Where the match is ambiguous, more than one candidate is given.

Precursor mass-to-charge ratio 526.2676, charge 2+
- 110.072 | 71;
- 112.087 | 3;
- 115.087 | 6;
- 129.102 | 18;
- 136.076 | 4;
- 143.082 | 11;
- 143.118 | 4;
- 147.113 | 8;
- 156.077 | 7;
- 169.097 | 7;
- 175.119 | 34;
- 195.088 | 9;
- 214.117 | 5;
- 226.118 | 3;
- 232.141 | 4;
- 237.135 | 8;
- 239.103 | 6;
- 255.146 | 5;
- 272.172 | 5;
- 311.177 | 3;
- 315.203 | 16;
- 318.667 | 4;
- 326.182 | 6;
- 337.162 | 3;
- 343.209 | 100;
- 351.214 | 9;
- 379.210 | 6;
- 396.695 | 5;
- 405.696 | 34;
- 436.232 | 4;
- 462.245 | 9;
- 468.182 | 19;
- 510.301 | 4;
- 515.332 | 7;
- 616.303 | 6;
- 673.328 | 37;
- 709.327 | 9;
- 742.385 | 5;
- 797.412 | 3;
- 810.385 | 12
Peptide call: AAVHGSADPAR
Estimated confidence: confident
Other possibilities: n/a
PTMs: none
Molecular formula: C43H70N16O15
Error: -0.0 ppm
Bond coverage: 6 of 10
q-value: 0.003
Protein match: Uncharacterized protein (CHLRE_11g475600v5, A0A2K3D8B9)
Protein positions: 2309-2319
Taxon: Chlamydomonas reinhardtii
Observed mass: 1050.521 Da
Ion assignments:
ion	m/z
imm H	110.072
imm R-NH3	112.087
a2	115.087
b2	143.082
PA internal	169.097
y1	175.119
HG internal	195.088
VH internal	237.135
y3-NH3	326.182
y3	343.209
a4	351.214
b4	379.210
y8-H2O++	396.695
y8++	405.696
b5	436.232
y6	616.303
y7	673.328
b8	709.327
y8	810.385

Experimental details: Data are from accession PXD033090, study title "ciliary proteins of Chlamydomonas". The biological material was derived from Chlamydomonas reinhardtii. Experimental condition: strain: 21gr (CC-1690, mt+); genotype: wild type; material: cilia. The proteins had been digested by trypsin. The measurements used Q Exactive HF as the mass spectrometer and HCD for fragmentation.